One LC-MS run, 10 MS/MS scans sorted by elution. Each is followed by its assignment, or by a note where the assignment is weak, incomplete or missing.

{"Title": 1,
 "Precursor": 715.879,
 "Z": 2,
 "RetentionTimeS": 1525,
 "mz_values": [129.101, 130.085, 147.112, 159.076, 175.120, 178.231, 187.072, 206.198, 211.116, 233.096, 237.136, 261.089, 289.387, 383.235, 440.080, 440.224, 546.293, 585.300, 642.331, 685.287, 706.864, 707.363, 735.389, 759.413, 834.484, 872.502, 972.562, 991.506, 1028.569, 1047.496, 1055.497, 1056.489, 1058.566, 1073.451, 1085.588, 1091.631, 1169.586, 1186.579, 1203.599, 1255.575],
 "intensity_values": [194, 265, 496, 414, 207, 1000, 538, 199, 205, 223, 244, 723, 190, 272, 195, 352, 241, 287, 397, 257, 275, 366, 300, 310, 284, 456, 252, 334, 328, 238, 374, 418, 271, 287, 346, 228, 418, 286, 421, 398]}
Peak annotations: y1 = 147.112 | y3 = 383.235 | y4 = 546.293 | y6 = 759.413 | y7 = 872.502 | y9 = 1028.569 | y10 = 1085.588 | b2 = 187.072 | b11 = 1047.496 | b13++ = 642.331 | y1-H2O = 129.101 | y1-NH3 = 130.085 | a2 = 159.076 | precursor-NH3++ = 706.864 | precursor-NH3++ isotope = 707.363
Peptide matches:
1. DAASGGVINVYHVK selected as M+1 - 99%

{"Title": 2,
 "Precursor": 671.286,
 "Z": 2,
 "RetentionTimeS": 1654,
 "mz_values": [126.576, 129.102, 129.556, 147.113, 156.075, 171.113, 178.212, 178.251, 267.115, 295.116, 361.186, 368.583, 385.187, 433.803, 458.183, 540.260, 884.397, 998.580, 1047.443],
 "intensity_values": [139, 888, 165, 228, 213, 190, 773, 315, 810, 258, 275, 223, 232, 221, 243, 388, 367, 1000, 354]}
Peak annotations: y1 = 156.075 | y9 = 884.397 | y10 = 1047.443 | b2 = 295.116 | b3 = 458.183 | a2 = 267.115
Peptide matches:
1. M[Oxidation]FYGGPSEAVMH - 55%

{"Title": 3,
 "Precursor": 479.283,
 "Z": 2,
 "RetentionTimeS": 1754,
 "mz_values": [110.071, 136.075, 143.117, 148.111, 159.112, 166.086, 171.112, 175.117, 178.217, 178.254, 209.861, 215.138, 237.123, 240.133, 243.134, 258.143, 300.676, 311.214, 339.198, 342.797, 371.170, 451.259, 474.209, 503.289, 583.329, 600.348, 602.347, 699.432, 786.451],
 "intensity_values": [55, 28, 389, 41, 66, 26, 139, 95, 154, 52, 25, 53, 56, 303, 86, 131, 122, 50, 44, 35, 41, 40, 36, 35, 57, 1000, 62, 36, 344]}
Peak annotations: y1 = 175.117 | y4 = 503.289 | y5 = 600.348 | y5++ = 300.676 | y7 = 786.451 | b2 = 171.112 | b3 = 258.143 | y5-NH3 = 583.329 | b3-H2O = 240.133 | b4-H2O = 339.198 | a2 = 143.117
Peptide matches:
1. GISVPSLQR selected as M+1 - 99%

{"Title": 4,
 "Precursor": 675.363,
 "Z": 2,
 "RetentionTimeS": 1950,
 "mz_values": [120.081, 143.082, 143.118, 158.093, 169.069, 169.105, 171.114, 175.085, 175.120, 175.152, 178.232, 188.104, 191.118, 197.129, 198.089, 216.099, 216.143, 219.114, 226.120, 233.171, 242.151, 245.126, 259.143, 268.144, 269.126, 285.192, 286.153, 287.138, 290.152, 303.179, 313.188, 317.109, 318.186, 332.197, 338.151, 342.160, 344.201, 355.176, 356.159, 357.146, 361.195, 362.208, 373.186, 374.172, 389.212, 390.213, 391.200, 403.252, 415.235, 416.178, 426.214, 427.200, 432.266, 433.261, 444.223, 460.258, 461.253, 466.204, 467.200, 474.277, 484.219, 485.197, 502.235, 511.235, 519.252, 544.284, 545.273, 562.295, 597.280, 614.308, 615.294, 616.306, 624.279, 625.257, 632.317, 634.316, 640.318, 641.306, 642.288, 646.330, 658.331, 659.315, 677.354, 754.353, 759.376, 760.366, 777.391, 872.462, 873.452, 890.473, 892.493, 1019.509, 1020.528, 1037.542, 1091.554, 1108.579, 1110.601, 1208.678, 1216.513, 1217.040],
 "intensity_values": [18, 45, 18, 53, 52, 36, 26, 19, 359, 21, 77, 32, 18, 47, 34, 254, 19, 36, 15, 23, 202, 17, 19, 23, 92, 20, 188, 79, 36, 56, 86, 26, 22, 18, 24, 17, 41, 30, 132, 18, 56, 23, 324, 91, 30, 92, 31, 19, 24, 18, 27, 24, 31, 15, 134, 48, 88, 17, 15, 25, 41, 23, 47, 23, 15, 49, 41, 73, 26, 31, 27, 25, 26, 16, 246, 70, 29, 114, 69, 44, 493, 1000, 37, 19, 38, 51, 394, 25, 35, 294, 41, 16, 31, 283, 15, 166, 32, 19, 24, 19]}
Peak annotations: y1 = 175.120 | y2 = 303.179 | y3 = 390.213 | y4 = 461.253 | y5 = 562.295 | y7 = 777.391 | y8 = 890.473 | y9 = 1037.542 | y10 = 1108.579 | b2 = 143.082 | b3 = 242.151 | b4 = 313.188 | b5 = 460.258 | y1-NH3 = 158.093 | y2-NH3 = 286.153 | y3-NH3 = 373.186 | y4-NH3 = 444.223 | y5-H2O = 544.284 | y5-NH3 = 545.273 | y6-H2O = 658.331 | y6-NH3 = 659.315 | y7-H2O = 759.376 | y7-NH3 = 760.366 | y8-NH3 = 873.452 | y10-NH3 = 1091.554 | b9-NH3 = 872.462 | a4 = 285.192 | a5 = 432.266 | int. AV-CO = 143.118 | int. AV = 171.114 | int. TN-CO = 188.104 | int. AF-CO = 191.118 | int. TN-H2O = 198.089 | int. TN = 216.099 | int. AF = 219.114 | int. NTA-H2O = 269.126 | int. NTA = 287.138 | int. AFI = 332.197 | int. FIT-H2O = 344.201 | int. FIT = 362.208 | int. NTAS = 374.172 | immonium F = 120.081
Peptide matches:
1. AAVAFITNTASQR - 99%

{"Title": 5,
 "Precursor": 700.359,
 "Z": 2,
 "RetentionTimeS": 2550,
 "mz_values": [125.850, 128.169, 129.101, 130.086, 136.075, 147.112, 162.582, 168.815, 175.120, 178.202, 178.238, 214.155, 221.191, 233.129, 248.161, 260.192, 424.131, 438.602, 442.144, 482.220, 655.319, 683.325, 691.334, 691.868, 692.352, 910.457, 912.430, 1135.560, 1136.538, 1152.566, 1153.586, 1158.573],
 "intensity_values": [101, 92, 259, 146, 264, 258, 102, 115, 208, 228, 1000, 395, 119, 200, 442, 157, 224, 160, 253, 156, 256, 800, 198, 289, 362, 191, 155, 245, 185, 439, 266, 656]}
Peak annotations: y1 = 147.112 | y2 = 248.161 | y4 = 482.220 | y8 = 910.457 | y10 = 1158.573 | b10 = 1152.566 | y1-H2O = 129.101 | y1-NH3 = 130.086 | a2 = 214.155
Peptide matches:
1. QITFSEVIPDTK + a sodium ion in place of a proton (+21.982 Da) (site open) - 40%

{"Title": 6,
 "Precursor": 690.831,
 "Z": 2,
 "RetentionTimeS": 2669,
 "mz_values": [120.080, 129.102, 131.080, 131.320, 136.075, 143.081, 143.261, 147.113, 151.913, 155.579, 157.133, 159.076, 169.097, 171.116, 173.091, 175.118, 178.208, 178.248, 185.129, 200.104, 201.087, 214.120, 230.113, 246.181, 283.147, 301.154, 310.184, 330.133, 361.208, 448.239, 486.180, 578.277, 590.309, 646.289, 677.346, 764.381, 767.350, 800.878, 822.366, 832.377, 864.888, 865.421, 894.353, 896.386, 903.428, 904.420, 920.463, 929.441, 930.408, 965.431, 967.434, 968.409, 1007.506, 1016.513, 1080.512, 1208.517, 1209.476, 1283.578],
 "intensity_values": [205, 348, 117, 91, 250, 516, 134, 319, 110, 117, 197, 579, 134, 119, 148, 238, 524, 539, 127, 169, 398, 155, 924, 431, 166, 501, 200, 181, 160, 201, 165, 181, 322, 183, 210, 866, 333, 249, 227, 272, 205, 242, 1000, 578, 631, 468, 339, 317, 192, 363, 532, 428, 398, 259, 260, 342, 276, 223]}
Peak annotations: y1 = 147.113 | y5 = 767.350 | y6 = 896.386 | y7 = 967.434 | y8 = 1080.512 | b2 = 159.076 | b3 = 230.113 | b4 = 301.154 | y1-H2O = 129.102 | y7-CH4SO = 903.428 | y8-CH4SO = 1016.513 | a2 = 131.080 | int. GAA = 200.104 | immonium F = 120.080 | immonium Y = 136.075
Peptide matches:
1. TGAALAEYFM[Oxidation]YK - 99%

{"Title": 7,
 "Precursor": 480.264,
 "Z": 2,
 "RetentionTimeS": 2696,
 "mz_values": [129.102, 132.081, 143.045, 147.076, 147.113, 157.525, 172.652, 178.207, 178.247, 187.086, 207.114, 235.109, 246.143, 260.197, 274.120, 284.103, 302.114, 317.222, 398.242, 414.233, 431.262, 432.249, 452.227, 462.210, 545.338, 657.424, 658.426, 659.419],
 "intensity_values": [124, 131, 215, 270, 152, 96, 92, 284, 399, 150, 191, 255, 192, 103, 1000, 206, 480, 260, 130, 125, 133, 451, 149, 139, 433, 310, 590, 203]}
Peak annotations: y1 = 147.113 | y2 = 260.197 | y3 = 317.222 | y4 = 432.249 | y5 = 545.338 | y6 = 658.426 | b2 = 302.114 | y1-H2O = 129.102 | y7-NH3++ = 414.233 | b2-H2O = 284.103 | a2 = 274.120
Peptide matches:
1. DWIIN[Deamidated]GIK - 98%

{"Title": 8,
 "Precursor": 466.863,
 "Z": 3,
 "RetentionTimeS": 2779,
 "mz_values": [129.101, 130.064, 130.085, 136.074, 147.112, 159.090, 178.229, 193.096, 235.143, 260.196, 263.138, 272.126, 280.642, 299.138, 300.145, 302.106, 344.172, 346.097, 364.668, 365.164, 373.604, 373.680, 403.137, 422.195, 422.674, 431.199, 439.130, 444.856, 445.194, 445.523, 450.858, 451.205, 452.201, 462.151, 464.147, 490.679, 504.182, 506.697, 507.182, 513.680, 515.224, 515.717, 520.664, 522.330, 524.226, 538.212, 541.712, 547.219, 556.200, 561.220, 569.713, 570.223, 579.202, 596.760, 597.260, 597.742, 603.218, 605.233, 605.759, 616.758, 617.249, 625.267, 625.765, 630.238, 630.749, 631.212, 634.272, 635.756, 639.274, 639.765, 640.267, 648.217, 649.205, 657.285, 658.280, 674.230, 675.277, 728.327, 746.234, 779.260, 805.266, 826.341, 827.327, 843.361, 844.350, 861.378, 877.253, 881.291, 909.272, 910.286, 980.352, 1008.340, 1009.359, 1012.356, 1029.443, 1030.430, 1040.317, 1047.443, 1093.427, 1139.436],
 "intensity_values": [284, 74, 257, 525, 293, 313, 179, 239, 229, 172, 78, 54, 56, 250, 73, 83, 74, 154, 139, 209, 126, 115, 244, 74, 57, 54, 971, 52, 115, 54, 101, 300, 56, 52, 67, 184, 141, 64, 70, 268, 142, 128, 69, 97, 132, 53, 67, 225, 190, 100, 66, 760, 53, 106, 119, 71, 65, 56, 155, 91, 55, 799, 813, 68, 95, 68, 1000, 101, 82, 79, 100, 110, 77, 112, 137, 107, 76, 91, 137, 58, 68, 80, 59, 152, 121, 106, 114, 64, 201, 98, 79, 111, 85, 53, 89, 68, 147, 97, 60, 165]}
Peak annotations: y1 = 147.112 | y2 = 260.196 | y4 = 522.330 | y6++ = 373.680 | y7 = 861.378 | y8 = 1047.443 | y8++ = 524.226 | y9++ = 605.759 | y10++ = 634.272 | b4 = 538.212 | b7 = 877.253 | b8 = 1040.317 | y1-H2O = 129.101 | y1-NH3 = 130.085 | y5-H2O = 657.285 | y5-NH3 = 658.280 | y6-H2O = 728.327 | y6-H2O++ = 364.668 | y6-NH3++ = 365.164 | y7-H2O = 843.361 | y7-NH3 = 844.350 | y7-NH3++ = 422.674 | y8-H2O = 1029.443 | y8-NH3 = 1030.430 | y8-H2O++ = 515.224 | y8-NH3++ = 515.717 | y9-H2O++ = 596.760 | y10-H2O++ = 625.267 | y10-NH3++ = 625.765 | int. YV-CO = 235.143 | int. YV = 263.138 | immonium Y = 136.074 | immonium W = 159.090 | y9-H2O++ isotope = 597.260
Peptide matches:
1. MGYWDADYVIK plus a calcium ion in place of two protons (+37.947 Da), site not determined - 90%

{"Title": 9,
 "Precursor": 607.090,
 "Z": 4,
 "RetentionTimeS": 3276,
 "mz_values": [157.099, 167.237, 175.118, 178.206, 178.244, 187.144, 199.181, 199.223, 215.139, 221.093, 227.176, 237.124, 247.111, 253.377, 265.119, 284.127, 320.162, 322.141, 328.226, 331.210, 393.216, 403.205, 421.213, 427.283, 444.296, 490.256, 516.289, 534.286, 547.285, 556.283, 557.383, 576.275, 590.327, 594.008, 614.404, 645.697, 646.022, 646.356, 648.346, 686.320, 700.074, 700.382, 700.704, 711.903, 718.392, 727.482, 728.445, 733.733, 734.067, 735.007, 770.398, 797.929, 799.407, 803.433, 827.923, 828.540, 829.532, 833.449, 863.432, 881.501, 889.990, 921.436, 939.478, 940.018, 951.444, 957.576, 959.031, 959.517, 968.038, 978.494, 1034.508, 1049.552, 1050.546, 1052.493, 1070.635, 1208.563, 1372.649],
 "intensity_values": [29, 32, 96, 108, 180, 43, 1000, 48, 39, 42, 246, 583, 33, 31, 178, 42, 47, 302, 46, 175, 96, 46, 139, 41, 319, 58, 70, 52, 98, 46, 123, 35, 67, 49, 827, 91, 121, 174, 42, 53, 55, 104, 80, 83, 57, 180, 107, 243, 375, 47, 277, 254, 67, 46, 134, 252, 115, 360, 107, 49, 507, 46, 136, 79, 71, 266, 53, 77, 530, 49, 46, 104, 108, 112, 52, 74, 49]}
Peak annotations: y1 = 175.118 | y3 = 331.210 | y4 = 444.296 | y5 = 557.383 | y6 = 614.404 | y7 = 727.482 | y8 = 828.540 | y9 = 957.576 | y13++ = 711.903 | y15++ = 797.929 | y16++ = 833.449 | y17++ = 889.990 | y19++ = 968.038 | y19+++ = 645.697 | y20++ = 1049.552 | y21+++ = 733.733 | b2 = 227.176 | b3 = 328.226 | b15++ = 799.407 | y19-H2O++ = 959.031 | y19-NH3++ = 959.517 | a2 = 199.181 | int. GV = 157.099 | int. IT-CO = 187.144 | int. IT = 215.139 | int. YG = 221.093 | int. TY-CO = 237.124 | int. TY-H2O = 247.111 | int. TY = 265.119 | int. YGV = 320.162 | int. TYG = 322.141 | int. TYGV = 421.213 | y21+++ isotope = 734.067
Peptide matches:
1. LITYGVLAGDKDSIETIGIIGVR with a sodium ion in place of a proton (+21.982 Da) (unlocalised) - 90%

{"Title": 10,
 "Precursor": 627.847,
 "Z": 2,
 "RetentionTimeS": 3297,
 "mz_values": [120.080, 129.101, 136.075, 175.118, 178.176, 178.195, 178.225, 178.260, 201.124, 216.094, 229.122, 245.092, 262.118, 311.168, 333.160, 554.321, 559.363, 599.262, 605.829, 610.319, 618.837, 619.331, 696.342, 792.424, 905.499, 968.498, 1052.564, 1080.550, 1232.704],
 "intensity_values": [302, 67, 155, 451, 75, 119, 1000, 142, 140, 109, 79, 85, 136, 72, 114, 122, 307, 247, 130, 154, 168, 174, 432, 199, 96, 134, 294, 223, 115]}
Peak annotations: y1 = 175.118 | y5 = 559.363 | y10++ = 554.321 | b2 = 262.118 | b3 = 333.160 | b6 = 696.342 | b10 = 1080.550 | y7-NH3 = 792.424 | y8-NH3 = 905.499 | b2-NH3 = 245.092 | precursor-H2O++ = 618.837 | precursor-NH3++ = 619.331 | immonium F = 120.080
Peptide matches:
1. FNAILDTLGIR and a sodium ion in place of a proton (+21.982 Da), position not fixed by the fragments - 90%

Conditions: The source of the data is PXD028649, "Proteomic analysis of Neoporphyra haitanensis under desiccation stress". Organism: Pyropia haitanensis. Freeze-dried thalli lysed in SDT buffer, acetone-precipitated, trypsin-digested, desalted; peptides fractionated and analysed by nano-LC (Easy-nLC 1200, PepMap C18) MS/MS on an Orbitrap Fusion Lumos; label-free quantification. Digestion protease: trypsin. MS instrument: Orbitrap Fusion Lumos | fragmentation: HCD.